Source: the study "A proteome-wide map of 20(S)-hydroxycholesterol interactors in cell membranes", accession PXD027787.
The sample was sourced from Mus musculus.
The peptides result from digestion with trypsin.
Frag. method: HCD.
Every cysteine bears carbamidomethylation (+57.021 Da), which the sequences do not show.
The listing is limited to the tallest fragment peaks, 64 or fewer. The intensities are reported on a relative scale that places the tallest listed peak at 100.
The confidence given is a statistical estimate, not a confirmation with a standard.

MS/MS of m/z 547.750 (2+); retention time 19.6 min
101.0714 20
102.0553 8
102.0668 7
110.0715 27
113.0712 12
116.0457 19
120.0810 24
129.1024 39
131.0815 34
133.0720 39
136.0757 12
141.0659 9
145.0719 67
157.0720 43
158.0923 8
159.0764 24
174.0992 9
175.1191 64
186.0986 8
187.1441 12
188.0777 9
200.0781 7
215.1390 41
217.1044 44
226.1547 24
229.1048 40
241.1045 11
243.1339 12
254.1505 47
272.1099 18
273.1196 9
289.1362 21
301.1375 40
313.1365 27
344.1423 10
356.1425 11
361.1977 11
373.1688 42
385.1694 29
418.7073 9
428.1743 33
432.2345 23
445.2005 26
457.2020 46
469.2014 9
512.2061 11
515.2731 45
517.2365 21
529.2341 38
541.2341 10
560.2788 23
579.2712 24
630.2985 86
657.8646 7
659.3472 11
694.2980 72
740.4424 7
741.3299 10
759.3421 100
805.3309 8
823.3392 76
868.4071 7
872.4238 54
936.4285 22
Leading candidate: GTLEDM(+15.99)AWR, probability 99%
Molecular formula: C46H71N13O16S | Monoisotopic mass: 1093.4862 Da | Share of listed intensity explained: 42% | Measured neutral mass: 1093.485 Da | Order not fixed by the main ion series: G1-T2
Labelled peaks:
mz,ion
175.1191,y1
361.1977,y2
432.2345,y3
579.2712,y4
694.2980,y5
823.3392,y6
936.4285,y7
159.0764,b2
158.0923,y1-NH3
515.2731,y4-CH4SO
630.2985,y5-CH4SO
759.3421,y6-CH4SO
805.3309,y6-H2O
872.4238,y7-CH4SO
141.0659,b2-H2O
254.1505,b3-H2O
131.0815,a2
102.0553,immonium E